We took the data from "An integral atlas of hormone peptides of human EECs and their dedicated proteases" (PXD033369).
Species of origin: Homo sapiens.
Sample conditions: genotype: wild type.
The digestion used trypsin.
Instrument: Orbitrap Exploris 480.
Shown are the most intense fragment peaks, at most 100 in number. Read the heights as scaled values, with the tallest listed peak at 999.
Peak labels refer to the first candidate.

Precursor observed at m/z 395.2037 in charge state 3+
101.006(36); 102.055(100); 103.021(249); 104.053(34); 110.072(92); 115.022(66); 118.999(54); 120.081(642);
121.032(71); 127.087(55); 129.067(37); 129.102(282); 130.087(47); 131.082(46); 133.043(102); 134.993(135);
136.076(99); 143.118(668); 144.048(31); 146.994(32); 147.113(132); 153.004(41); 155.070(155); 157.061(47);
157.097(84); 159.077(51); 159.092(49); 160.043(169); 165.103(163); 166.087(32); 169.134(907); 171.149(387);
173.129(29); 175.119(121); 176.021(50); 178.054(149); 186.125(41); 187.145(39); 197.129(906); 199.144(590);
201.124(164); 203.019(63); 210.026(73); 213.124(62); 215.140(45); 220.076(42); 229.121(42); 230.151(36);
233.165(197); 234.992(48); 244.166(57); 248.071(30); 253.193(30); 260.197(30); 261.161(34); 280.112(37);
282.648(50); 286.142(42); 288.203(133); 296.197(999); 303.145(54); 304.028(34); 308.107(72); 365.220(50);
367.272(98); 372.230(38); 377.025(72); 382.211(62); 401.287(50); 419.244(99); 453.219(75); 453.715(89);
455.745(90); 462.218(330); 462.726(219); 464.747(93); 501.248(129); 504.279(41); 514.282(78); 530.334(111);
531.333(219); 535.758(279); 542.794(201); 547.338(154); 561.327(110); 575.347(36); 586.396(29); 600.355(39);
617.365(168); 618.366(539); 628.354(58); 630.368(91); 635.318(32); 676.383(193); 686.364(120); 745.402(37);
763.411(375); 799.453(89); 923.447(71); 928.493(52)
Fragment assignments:
mz,ion
102.055,Imm-E
120.081,Imm-F
129.102,y1-H2O
130.087,y1-NH3
133.043,Imm-C(cam)
147.113,y1
233.165,a2
244.166,y2
261.161,b2
382.211,y6(2+)
453.219,y7-H2O(2+)
453.715,y7-NH3(2+)
462.218,y7(2+)
535.758,y8(2+)
547.338,y4
676.383,y5
745.402,y6-H2O
763.411,y6
923.447,y7
Leading candidate: LFC(cam)SEFRPK
Match probability: 0.99
Other candidates: none close
Formula: C54H82N14O14S; Theoretical neutral mass: 1182.5856 Da; Precursor mass error: +3.1 ppm; Matched intensity: 23%; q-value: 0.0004; Organism: Homo sapiens; Stretches of unproven order: F6-R7